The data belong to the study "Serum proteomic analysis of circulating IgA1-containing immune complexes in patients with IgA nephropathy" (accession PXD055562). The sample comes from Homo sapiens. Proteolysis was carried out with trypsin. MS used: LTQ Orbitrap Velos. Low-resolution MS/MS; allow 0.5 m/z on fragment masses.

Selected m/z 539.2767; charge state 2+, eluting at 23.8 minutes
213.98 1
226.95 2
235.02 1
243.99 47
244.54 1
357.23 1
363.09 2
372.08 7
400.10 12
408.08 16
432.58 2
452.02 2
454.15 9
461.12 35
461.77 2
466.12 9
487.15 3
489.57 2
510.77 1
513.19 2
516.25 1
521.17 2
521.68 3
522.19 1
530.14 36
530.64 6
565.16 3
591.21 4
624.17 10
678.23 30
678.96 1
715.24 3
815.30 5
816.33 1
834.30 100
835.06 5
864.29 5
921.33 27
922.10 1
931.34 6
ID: GVGWSHPLPQ - high, 99%
Chemical formula: C50H72N14O13
Mass error: -1.4 ppm
From protein: C4b-binding protein alpha chain (C4BPA, P04003)
Organism: Homo sapiens
Precursor neutral mass: 1076.539 Da
Termini: one end was not made by the enzyme
Order taken from the database: G1-V2, P7-L8
Assignments: 834.30 = b8, 243.99 = y2, 530.14 = p-H2O(2+), 461.12 = y8(2+), 678.23 = y6, 921.33 = y8, 400.10 = b4, 624.17 = b6, 466.12 = b9(2+), 454.15 = y4, 372.08 = a4, 931.34 = b9, 864.29 = y7, 591.21 = y5, 487.15 = b5, 432.58 = y7(2+), 226.95 = y2-NH3, 213.98 = b3